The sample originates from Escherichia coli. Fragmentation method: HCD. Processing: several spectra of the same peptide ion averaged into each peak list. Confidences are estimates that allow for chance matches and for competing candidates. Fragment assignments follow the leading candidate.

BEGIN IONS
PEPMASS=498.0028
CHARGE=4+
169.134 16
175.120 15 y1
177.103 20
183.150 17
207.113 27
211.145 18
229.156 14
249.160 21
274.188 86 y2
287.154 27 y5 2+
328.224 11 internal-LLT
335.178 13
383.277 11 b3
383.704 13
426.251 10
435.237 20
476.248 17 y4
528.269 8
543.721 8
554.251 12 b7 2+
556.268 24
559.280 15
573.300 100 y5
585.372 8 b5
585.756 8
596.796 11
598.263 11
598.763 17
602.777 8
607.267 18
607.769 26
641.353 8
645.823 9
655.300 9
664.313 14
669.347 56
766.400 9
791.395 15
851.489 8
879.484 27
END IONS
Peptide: RLLTTC[Glutathione]NIPVPSDVR
Confidence: very high
PTMs: glutathionylation on C6; Monoisotopic mass: 1987.9819 Da; Bond coverage: 7 of 14; From protein: Phosphoglycerate kinase (pgk, P0A799); Residues the ladder does not order: R1-L3, C6-N7, I8-V10, S12-D13